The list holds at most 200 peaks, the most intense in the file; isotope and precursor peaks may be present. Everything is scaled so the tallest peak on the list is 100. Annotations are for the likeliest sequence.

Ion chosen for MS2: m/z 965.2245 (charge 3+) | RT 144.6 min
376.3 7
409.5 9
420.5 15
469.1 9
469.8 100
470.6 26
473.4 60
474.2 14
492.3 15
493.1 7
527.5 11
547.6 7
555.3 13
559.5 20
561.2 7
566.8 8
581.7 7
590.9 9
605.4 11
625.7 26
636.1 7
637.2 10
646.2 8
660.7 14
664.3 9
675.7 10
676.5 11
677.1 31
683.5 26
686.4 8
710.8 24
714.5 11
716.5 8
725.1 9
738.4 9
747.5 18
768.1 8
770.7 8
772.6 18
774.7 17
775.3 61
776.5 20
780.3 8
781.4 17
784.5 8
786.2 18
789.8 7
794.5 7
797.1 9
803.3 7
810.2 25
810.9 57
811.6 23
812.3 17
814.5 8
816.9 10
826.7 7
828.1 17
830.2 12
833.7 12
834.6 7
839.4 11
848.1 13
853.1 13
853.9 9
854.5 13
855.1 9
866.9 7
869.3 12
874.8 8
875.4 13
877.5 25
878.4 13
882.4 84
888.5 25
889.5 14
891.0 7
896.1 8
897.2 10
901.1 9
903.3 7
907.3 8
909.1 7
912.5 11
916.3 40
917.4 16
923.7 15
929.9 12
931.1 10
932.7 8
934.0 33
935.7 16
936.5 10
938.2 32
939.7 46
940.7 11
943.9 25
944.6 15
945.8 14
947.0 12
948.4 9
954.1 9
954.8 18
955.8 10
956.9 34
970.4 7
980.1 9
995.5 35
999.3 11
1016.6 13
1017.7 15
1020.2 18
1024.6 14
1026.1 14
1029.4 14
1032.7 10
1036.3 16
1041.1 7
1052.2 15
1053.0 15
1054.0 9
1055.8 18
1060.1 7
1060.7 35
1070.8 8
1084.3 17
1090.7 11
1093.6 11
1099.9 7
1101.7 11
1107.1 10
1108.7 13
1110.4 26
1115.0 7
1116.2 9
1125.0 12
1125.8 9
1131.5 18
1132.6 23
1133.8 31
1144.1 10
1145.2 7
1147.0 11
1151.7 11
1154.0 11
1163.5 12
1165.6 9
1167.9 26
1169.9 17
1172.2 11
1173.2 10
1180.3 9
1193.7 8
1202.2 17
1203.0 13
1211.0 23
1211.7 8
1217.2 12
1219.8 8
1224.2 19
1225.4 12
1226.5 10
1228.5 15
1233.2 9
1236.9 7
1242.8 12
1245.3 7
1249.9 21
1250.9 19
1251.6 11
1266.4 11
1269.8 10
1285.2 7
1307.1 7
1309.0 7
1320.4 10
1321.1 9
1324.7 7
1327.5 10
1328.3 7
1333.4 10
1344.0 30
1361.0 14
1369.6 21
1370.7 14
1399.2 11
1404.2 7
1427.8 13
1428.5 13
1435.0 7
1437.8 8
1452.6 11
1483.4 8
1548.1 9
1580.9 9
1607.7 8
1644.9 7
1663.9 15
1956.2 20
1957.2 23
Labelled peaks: 376.3 y1+ +K(tmt); 473.4 y2+ +P; 683.5 y4+ +PI; 839.4 y5+ +R; 469.8 y6++ +V; 797.1 y13++; 882.4 y15++ +GL; 939.7 y16++ +D; 1060.1 y18++ +LQ; 492.3 b2+ +(tmt)-FD; 605.4 b3+ +L; 676.5 b4+ +A; 775.3 b5+ +V; 888.5 b6+ +L; 1016.6 b7+ +Q; 1131.5 b8+ +D; 1644.9 b14+; 776.5 b5+ M+1; 889.5 b6+ M+1
Best match: (tmt)-FDLAVLQDGLNGTAPVDVRPIPK(tmt)
Assignment confidence: 99%
Modifications: a TMT 6/10/11-plex tag on the N-terminus and a TMT 6/10/11-plex tag on K23
Theoretical neutral mass: 2892.6479 Da
Neutral mass: 2892.652 Da
Stretches of unproven order: F1-D2, G9-L10, N11-A14, P15-D17, P20-I21

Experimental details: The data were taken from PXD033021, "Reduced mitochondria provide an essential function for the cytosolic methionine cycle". Sample source (organism): Paratrimastix pyriformis. Experimental condition: material: cells; tmt channels: differential centrifugation subcellular fractions (LOPIT). Protease used: trypsin. Which instrument and fragmentation? Orbitrap Fusion and CID. Fragment masses are of low resolution, good to about 0.5 m/z.